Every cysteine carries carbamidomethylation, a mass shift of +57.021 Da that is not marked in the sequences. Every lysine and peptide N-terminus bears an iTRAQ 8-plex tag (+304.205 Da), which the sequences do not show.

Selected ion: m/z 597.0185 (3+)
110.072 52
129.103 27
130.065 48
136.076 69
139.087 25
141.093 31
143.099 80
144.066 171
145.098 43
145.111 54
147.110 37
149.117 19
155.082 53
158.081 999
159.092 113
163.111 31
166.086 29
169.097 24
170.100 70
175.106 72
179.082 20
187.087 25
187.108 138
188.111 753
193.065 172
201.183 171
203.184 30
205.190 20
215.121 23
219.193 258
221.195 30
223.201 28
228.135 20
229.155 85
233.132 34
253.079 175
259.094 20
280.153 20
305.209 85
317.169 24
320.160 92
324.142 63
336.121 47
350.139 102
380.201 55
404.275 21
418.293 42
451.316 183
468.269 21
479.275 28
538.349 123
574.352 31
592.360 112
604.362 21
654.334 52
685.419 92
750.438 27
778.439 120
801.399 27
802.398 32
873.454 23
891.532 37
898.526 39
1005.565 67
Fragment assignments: 159.092: Imm-W; 451.316: y1; 479.275: b2; 538.349: y2; 574.352: b3-H2O; 592.360: b3; 685.419: y3; 778.439: b4; 891.532: b5; 898.526: y6; 1005.565: b7
Candidates:
1) SSLWIGGVFSK (0.99)
Modifications: only the fixed ones | Molecular formula: C70[13C]14H133N19[15N]2O21 | Calculated mass: 1788.0395 Da | Matched intensity: 17% | Cleavages seen: 8 of 10 | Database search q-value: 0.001 | From protein: Uncharacterized protein (C7M84_022469, A0A423U6G7) | Residues: 549-559 | Species: Penaeus vannamei

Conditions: The biological source of the sample is Penaeus vannamei. Sample conditions: material: hepatopancreas; treatment: white spot syndrome virus infection; time: 12 h post infection. Enzymatic digestion was performed using trypsin. The instrument was Q Exactive HF.